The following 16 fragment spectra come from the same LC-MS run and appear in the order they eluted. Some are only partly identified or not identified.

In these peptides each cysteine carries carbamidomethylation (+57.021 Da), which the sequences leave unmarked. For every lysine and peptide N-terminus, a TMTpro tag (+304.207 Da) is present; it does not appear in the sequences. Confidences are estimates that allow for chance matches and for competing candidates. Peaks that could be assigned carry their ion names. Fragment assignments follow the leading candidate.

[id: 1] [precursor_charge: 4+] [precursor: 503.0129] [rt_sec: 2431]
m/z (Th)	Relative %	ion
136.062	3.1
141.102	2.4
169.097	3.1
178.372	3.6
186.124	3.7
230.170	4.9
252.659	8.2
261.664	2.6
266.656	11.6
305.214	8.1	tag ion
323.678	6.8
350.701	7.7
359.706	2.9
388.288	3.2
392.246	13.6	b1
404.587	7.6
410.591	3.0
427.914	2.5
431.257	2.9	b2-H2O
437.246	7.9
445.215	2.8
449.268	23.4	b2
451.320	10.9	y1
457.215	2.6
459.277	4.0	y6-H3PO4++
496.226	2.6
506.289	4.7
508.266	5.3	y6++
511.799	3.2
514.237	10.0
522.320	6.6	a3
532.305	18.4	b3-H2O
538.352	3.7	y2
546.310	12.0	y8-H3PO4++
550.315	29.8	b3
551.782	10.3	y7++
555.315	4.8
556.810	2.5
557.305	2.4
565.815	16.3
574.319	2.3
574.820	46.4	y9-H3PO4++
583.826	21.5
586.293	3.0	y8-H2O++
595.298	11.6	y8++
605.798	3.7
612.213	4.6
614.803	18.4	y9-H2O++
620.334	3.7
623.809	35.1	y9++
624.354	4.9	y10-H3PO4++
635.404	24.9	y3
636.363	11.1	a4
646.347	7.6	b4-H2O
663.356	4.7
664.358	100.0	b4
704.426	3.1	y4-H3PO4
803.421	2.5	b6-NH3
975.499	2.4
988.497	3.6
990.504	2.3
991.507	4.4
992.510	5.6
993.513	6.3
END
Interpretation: SGTNVGSSGRS(ph)PSK (95%)
Mods: phosphorylation on S11 | Matched intensity: 67% | Cleavages seen: 11 of 13 | From protein: Protein transport protein Sec61 subunit beta (Sec61b, Q9CQS8)

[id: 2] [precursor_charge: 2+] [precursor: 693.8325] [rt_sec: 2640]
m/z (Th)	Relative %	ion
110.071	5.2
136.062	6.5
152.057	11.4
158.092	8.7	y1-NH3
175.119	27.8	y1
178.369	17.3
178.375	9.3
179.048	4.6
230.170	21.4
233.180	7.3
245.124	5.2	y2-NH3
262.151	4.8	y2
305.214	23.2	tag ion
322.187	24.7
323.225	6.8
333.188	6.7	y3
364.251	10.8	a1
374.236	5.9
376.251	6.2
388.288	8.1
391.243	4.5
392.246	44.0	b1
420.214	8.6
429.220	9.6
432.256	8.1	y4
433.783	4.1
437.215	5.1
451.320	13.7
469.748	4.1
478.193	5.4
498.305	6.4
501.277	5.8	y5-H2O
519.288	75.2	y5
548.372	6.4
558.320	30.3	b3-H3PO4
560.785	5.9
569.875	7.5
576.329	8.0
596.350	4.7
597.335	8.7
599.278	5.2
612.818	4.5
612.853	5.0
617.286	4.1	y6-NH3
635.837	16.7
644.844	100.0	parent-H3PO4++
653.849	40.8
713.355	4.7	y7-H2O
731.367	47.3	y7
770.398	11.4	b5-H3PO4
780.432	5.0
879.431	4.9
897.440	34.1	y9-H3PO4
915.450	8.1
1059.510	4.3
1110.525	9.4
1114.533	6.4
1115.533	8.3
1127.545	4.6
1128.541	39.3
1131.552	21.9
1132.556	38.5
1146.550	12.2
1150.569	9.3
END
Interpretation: SPS(ph)PDSVASR (98%)
Mods: phosphorylation on S3 | Matched intensity: 48% | Cleavages seen: 7 of 9 | From protein: Apoptotic chromatin condensation inducer in the nucleus (Acin1, Q9JIX8)

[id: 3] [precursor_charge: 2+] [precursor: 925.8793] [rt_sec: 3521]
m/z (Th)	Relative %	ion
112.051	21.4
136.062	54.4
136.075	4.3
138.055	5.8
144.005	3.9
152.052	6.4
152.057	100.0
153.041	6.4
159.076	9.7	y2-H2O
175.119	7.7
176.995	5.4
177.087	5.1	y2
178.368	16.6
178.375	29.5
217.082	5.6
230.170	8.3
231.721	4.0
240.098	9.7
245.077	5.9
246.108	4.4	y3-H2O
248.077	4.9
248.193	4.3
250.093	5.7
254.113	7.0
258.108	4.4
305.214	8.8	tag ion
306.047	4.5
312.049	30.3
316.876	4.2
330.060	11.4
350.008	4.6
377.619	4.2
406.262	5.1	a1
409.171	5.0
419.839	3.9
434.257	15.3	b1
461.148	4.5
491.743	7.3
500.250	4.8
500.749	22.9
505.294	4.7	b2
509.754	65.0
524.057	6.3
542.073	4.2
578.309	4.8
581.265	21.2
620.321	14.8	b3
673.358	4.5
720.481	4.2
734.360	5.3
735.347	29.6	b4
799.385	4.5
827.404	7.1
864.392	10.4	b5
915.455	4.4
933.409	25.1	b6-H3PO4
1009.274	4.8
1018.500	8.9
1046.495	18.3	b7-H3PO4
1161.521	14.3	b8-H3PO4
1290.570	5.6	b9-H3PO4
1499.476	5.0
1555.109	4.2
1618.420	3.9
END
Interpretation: EADDES(ph)LDEQASAS (99%)
Mods: phosphorylation on S6 | Matched intensity: 23% | Cleavages seen: 6 of 13 | From protein: Cdc42 effector protein 4 (Cdc42ep4, Q9JM96)

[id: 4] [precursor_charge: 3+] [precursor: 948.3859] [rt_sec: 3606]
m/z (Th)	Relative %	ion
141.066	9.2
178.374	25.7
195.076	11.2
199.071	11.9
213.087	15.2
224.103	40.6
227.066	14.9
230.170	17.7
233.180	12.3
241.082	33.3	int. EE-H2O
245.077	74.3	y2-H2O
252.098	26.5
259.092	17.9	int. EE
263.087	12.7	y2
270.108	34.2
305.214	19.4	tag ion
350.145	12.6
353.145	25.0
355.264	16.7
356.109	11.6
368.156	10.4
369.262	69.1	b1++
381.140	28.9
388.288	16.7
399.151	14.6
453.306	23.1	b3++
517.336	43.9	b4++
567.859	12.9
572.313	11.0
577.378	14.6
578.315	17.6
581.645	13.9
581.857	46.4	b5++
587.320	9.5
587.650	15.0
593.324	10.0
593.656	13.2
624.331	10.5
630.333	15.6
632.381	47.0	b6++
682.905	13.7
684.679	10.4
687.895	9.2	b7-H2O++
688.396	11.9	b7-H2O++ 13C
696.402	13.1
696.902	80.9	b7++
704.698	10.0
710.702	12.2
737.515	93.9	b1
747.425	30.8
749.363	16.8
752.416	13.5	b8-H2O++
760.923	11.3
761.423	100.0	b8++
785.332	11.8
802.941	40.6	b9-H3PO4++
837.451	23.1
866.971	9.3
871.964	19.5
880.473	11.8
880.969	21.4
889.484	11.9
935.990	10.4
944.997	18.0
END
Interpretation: KPAQETEET(ph)SS(ph)QES(ph)AEED (45%); KPAQETEET(ph)S(ph)SQES(ph)AEED (20%); KPAQETEETS(ph)S(ph)QES(ph)AEED (5%); KPAQETEET(ph)S(ph)S(ph)QESAEED (5%)
The peaks do not settle the modification site.

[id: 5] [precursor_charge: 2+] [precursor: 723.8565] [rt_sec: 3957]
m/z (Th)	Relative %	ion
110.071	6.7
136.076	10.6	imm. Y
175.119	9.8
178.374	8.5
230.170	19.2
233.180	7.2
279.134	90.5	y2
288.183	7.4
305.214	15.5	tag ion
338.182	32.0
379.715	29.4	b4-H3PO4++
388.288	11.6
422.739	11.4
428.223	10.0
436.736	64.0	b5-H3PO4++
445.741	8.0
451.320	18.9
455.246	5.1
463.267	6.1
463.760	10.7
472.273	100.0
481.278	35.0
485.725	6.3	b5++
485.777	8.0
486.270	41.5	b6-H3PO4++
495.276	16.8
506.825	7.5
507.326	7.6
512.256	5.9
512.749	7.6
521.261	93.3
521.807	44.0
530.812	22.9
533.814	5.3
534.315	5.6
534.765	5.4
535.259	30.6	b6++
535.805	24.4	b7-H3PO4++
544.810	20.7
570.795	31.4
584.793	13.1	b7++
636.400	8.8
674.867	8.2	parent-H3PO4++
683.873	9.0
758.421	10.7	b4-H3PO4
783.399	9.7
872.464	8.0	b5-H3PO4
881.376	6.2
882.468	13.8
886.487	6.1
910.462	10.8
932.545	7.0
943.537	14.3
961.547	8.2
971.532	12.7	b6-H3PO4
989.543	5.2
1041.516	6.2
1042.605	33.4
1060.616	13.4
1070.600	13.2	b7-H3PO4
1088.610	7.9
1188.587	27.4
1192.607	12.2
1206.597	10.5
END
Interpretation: NRNS(ph)NVVPY (99%)
Mods: phosphorylation on S4 | Matched intensity: 32% | Cleavages seen: 3 of 8

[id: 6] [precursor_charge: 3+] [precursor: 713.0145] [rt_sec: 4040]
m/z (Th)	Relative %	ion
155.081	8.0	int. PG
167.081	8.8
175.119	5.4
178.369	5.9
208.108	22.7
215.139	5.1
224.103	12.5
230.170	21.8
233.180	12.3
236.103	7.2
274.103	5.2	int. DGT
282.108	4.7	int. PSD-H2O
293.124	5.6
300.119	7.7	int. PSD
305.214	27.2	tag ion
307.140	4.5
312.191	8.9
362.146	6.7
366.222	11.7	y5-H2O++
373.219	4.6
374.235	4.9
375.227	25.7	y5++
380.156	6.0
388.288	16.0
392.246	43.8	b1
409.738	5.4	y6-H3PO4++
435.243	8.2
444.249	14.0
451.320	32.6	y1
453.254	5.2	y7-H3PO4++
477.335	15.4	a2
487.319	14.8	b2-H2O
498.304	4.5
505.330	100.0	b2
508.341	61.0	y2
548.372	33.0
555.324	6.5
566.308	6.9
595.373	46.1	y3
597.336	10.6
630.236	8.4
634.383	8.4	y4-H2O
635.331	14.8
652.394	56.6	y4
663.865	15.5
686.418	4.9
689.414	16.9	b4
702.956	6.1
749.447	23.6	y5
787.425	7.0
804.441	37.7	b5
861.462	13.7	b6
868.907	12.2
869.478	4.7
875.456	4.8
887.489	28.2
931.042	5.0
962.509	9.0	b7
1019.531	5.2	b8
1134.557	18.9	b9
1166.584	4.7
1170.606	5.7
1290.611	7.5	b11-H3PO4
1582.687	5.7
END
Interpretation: SLPSDGTGDSS(ph)PGSGK (95%)
Mods: phosphorylation on S11 | Matched intensity: 62% | Cleavages seen: 13 of 15 | From protein: G protein-regulated inducer of neurite outgrowth 3 (Gprin3, Q8BWS5)

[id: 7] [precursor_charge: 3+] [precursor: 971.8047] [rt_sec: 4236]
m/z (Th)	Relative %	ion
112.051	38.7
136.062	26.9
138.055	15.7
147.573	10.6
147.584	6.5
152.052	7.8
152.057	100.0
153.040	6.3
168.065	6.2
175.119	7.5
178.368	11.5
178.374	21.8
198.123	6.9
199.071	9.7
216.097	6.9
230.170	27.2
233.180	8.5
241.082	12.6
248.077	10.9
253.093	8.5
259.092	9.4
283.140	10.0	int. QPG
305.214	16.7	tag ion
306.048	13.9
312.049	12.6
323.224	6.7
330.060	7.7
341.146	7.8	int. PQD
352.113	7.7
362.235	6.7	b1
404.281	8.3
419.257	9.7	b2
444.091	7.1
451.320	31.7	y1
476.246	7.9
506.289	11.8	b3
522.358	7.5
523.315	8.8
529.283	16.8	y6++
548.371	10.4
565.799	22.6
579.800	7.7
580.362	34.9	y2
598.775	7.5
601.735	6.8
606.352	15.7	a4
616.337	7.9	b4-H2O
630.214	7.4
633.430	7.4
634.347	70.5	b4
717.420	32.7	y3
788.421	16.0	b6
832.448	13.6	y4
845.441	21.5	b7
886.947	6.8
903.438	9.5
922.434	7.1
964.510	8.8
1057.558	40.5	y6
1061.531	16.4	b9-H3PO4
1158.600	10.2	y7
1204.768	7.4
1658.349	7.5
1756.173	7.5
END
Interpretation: GGSQPGGFS(ph)PGQSQVTPQDHEK (90%); GGSQPGGFSPGQS(ph)QVTPQDHEK (10%)
The peaks do not settle the modification site.
Mods: phosphorylation on S9 | Matched intensity: 41% | Cleavages seen: 12 of 21 | From protein: Cleavage stimulation factor subunit 2 (Cstf2, Q8BIQ5)

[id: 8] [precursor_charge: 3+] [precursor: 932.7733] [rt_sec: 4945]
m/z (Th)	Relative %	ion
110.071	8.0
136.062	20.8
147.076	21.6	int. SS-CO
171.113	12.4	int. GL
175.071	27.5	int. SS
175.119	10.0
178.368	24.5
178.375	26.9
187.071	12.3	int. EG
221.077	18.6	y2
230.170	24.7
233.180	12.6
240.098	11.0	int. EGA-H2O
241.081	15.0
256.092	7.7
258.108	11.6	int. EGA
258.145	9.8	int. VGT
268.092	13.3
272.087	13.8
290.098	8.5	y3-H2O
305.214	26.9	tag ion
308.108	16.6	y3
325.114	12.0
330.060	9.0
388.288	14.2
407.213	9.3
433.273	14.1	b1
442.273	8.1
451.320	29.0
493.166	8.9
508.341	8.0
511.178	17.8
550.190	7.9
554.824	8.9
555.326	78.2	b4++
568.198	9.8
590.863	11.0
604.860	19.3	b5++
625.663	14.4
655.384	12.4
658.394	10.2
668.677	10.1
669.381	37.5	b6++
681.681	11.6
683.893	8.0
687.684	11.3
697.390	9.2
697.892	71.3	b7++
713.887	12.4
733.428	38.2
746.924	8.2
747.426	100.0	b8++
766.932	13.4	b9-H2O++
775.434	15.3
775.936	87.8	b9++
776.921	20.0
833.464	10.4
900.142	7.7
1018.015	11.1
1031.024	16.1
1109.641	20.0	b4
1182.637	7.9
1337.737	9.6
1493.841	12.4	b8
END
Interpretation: QKEDVEGVGTS(ph)DGEGAAGLSSD (55%); QKEDVEGVGT(ph)SDGEGAAGLSSD (30%)
The peaks do not settle the modification site.
From protein: Anaphase-promoting complex subunit CDC26 (Cdc26, Q99JP4)

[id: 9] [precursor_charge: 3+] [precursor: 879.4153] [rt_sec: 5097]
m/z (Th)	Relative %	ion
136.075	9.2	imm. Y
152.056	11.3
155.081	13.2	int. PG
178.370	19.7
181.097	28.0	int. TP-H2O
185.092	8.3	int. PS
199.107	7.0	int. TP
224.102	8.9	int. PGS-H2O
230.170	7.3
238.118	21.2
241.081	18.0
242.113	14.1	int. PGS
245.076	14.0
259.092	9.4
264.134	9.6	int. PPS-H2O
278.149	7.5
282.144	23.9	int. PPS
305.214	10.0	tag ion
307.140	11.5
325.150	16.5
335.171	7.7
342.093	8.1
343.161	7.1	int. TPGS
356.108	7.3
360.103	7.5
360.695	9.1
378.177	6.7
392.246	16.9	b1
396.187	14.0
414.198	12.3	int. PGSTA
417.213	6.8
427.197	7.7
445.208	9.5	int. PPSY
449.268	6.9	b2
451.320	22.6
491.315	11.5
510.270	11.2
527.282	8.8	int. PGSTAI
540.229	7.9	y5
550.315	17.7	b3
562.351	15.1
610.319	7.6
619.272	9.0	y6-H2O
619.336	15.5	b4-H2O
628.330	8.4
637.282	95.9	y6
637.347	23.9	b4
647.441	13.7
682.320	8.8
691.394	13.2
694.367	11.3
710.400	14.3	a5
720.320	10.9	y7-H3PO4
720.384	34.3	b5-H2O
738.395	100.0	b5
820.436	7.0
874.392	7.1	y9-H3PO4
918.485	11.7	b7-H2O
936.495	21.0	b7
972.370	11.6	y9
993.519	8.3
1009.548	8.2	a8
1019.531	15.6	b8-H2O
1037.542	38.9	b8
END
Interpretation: SGTSTPTTPGSTAITPGT(ph)PPSYSS (75%); SGTSTPTTPGSTAIT(ph)PGTPPSYSS (10%)
The peaks do not settle the modification site.
From protein: Microtubule-associated protein 2 (Map2, P20357)

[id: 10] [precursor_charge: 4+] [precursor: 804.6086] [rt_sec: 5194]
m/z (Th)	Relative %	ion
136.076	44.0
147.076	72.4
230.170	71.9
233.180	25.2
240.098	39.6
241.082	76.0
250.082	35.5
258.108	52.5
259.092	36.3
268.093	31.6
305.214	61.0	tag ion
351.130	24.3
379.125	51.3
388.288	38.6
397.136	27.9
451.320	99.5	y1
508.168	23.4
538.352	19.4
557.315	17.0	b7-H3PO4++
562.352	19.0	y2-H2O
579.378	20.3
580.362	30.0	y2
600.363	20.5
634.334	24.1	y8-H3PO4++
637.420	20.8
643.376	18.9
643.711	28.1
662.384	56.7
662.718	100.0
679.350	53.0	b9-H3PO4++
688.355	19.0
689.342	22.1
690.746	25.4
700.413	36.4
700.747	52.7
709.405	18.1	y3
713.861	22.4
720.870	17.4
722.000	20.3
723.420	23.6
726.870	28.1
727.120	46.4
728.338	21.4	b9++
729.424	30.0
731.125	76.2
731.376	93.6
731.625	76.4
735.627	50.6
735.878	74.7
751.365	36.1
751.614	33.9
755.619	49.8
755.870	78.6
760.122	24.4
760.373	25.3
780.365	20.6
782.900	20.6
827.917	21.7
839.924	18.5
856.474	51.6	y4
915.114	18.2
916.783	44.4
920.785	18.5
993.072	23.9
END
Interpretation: GWRPS(ph)SREDS(ph)VEARS(ph)DFEEK (40%); GWRPSS(ph)REDS(ph)VEARS(ph)DFEEK (35%)
The peaks do not settle the modification site.

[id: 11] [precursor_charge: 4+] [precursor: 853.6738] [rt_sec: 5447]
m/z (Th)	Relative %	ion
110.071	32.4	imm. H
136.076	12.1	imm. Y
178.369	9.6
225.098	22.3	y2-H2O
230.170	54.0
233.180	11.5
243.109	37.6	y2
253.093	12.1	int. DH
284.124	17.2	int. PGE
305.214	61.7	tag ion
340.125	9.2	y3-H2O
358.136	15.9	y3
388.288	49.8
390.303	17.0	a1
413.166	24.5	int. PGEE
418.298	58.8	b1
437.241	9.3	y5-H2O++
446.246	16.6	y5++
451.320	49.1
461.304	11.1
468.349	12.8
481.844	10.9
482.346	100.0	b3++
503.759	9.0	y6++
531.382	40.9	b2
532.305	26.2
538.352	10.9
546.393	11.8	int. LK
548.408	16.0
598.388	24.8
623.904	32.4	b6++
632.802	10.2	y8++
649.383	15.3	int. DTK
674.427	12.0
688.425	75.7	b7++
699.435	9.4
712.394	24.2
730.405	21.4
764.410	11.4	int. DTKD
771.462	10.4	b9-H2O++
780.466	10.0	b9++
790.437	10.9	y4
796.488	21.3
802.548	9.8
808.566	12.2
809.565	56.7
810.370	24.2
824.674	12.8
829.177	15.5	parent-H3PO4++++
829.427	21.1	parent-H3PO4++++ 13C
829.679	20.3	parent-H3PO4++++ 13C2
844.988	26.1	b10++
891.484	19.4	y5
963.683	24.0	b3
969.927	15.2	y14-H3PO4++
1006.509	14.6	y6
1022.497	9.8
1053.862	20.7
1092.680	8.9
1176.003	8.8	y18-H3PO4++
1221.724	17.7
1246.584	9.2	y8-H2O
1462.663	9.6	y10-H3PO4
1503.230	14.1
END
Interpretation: LLKPGEEPSEYT(ph)DEEDTKDHS (85%); LLKPGEEPS(ph)EYTDEEDTKDHS (5%); LLKPGEEPSEY(ph)TDEEDTKDHS (5%)
The peaks do not settle the modification site.
Mods: phosphorylation on T12 | Matched intensity: 61% | Cleavages seen: 13 of 20 | From protein: Membrane-associated progesterone receptor component 2 (Pgrmc2, Q80UU9)

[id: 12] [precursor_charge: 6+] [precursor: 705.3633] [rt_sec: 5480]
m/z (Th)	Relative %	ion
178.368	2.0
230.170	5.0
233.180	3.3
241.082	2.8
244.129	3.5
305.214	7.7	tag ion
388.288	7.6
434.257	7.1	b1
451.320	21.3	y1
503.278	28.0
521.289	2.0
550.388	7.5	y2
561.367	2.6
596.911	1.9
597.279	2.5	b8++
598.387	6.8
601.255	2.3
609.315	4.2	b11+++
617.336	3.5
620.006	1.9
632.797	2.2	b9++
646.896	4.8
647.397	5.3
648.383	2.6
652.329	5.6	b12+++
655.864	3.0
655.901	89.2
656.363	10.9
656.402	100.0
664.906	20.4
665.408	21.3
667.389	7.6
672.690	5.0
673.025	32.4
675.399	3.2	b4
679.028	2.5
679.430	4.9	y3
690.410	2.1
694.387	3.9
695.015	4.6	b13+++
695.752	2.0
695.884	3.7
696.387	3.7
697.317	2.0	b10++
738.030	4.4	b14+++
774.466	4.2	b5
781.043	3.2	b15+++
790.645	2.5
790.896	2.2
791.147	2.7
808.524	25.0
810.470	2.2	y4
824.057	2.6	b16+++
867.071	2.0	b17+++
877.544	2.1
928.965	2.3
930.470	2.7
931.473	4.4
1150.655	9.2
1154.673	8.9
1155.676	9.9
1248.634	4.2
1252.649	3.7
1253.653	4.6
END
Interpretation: EAGIVHS(ph)DAEKEQEEEEQKQEMEVK selected as M+1 (90%)
Mods: phosphorylation on S7 | Matched intensity: 16% | Cleavages seen: 17 of 24 | From protein: Pinin (Pnn, O35691)

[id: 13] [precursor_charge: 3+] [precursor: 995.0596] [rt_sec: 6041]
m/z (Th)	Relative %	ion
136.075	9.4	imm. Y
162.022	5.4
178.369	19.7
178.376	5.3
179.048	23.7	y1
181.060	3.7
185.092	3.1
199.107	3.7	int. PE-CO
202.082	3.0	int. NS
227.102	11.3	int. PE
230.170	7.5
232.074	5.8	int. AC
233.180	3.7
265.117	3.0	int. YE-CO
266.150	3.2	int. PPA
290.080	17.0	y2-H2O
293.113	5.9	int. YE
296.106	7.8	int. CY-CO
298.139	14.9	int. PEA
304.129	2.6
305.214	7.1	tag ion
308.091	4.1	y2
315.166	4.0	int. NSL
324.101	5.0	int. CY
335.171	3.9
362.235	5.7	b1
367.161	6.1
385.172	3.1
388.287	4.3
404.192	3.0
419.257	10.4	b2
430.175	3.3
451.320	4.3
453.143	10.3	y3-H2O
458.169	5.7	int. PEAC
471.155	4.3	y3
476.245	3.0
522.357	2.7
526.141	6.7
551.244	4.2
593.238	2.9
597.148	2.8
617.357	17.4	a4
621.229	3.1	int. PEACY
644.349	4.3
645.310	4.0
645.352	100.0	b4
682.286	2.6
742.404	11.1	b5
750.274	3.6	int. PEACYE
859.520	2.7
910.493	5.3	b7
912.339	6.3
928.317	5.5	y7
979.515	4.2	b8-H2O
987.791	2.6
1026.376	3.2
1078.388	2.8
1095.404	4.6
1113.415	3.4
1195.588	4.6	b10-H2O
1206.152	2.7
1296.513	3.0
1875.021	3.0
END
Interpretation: GGPEPPASSEMDDNSLS(ph)PEACYEC (60%); GGPEPPASSEMDDNS(ph)LSPEACYEC (10%); GGPEPPAS(ph)SEMDDNSLSPEACYEC (10%); GGPEPPASS(ph)EMDDNSLSPEACYEC (5%)
The peaks do not settle the modification site.
From protein: Fibrillin-1 (Fbn1, Q61554)

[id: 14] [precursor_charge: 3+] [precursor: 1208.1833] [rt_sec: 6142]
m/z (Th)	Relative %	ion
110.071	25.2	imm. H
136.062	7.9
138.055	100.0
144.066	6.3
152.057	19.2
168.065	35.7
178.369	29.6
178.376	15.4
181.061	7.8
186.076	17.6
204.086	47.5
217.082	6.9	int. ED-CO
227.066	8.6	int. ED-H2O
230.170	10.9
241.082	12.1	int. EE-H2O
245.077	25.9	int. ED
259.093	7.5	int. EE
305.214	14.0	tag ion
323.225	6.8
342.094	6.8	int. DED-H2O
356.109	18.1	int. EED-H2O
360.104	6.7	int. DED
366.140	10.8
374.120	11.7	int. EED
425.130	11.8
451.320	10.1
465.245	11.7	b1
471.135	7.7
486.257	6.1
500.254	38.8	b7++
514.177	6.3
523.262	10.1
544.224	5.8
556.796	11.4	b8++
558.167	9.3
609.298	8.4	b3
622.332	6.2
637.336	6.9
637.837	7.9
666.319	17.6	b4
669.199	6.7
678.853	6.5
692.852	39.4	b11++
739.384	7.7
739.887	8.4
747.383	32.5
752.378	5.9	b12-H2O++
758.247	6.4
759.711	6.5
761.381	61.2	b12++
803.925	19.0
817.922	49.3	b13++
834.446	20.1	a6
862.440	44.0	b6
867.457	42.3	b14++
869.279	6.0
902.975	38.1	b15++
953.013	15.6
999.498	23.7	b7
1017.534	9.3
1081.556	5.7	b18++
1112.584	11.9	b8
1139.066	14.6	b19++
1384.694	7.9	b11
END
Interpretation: CGSGPVHISGQHLVAVEEDAES(ph)EDEDEEDV (90%)
Mods: phosphorylation on S22 | Matched intensity: 53% | Cleavages seen: 13 of 29 | From protein: Nucleophosmin (Npm1, Q61937)

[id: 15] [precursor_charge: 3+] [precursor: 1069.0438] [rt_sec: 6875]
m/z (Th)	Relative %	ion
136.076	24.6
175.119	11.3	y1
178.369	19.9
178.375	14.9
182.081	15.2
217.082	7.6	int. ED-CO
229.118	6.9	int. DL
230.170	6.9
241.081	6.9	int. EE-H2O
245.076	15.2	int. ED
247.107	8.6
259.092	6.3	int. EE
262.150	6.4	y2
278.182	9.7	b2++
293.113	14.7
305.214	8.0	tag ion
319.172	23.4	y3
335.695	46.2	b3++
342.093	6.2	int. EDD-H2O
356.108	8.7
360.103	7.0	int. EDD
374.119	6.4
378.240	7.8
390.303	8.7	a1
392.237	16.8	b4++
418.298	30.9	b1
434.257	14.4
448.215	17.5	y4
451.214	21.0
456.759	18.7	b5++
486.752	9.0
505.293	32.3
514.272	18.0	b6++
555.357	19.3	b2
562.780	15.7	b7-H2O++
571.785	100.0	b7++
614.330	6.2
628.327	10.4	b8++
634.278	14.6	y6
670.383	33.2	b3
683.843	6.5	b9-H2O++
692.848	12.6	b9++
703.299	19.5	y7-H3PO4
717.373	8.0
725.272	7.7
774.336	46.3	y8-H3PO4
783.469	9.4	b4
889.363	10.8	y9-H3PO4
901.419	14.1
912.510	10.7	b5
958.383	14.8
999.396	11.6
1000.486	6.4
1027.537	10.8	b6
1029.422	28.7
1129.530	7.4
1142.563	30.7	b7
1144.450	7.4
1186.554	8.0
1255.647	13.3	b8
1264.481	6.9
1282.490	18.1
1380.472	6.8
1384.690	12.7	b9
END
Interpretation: IHDLEDDLEM(ox)S(ph)S(ph)DAS(ph)DAS(ph)GEEGSR (90%)
Mods: oxidation on M10, phosphorylation on S11, phosphorylation on S12, phosphorylation on S15 and phosphorylation on S18 | Matched intensity: 65% | Cleavages seen: 14 of 23 | From protein: General transcription factor IIF subunit 1 (Gtf2f1, Q3THK3)

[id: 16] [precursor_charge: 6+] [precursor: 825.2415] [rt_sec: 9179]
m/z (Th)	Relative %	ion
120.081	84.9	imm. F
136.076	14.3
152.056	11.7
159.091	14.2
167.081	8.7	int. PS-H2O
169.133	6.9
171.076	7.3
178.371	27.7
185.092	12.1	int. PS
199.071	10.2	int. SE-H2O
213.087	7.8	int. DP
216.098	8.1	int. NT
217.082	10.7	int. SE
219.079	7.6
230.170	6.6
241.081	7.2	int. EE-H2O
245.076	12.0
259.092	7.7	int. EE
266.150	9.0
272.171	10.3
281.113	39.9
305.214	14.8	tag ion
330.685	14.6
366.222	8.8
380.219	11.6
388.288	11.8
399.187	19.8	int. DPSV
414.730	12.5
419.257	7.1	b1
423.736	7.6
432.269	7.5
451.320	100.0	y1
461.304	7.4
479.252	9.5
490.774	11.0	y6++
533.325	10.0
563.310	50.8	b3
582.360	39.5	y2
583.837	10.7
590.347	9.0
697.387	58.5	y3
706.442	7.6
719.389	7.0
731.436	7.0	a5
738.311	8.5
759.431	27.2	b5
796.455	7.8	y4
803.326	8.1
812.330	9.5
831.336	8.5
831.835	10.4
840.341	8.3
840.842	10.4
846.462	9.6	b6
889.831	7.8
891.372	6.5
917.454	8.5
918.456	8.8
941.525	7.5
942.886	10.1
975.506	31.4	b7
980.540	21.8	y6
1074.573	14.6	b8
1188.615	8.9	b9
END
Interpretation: NSGPVSEVNTGFS(ph)PEVKEELN(deam)GSFLNQTEADPSVDMK (60%); NSGPVSEVNTGFS(ph)PEVKEELNGSFLN(deam)QTEADPSVDMK (15%); NSGPVSEVNTGFS(ph)PEVKEELNGSFLNQTEADPSVDMK selected as M+1 (5%)
A deamidated peptide is hard to tell from a heavier isotope of the unmodified one.

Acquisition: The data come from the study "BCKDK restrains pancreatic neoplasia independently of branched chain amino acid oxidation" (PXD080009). Sample species: Mus musculus. The sample: material: pancreas tissue; extract: phosphopeptide enrichment (Fe-NTA). Protease used: trypsin. Setup: Orbitrap Fusion Lumos, HCD.